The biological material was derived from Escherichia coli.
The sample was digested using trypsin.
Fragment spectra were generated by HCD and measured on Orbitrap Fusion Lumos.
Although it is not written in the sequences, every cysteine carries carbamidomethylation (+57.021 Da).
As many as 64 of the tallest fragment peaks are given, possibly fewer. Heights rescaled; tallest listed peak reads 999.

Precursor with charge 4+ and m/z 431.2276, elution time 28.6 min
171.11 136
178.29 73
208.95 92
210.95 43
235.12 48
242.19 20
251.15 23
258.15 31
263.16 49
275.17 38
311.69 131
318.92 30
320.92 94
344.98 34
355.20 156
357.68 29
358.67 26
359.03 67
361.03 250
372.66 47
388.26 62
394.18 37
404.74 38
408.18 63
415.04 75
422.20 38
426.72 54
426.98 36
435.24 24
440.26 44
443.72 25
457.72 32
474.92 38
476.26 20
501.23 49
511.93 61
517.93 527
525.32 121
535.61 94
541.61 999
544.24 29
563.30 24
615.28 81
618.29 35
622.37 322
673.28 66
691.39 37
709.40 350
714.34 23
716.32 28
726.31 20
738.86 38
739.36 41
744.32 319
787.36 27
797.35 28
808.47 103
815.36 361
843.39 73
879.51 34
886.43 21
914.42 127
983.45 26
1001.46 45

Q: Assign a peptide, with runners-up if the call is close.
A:
- VAEREEEAVSPHLQK (confidence 99%)

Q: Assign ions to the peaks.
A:
m/z 541.61: y14³⁺
m/z 517.93: y13³⁺
m/z 709.40: y6
m/z 622.37: y5
m/z 355.20: y6²⁺
m/z 171.11: b2
m/z 311.69: y5²⁺
m/z 914.42: b8
m/z 525.32: y4
m/z 808.47: y7
m/z 843.39: b7
m/z 388.26: y3
m/z 426.72: precursor-H2O⁴⁺
m/z 263.16: y4²⁺
m/z 235.12: internal-PH
m/z 440.26: y8²⁺
m/z 474.92: y12³⁺
m/z 404.74: y7²⁺
m/z 275.17: y2
m/z 422.20: b7²⁺
m/z 691.39: y6-H2O
m/z 426.98: precursor-NH3⁴⁺
m/z 879.51: y8
m/z 457.72: b8²⁺
m/z 258.15: y2-NH3
m/z 544.24: internal-EREE
m/z 357.68: b6²⁺
m/z 435.24: internal-SPHL
m/z 714.34: b6
m/z 251.15: internal-HL
m/z 886.43: a8
m/z 476.26: internal-PHLQ

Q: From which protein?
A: Ribosomal large subunit pseudouridine synthase C (rluC, Q8X8J3), residues 73 to 87.

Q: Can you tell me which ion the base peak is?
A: The ion observed at m/z 541.61 is y14³⁺. It represents the last 14 residues (AEREEEAVSPHLQK), charge 3+.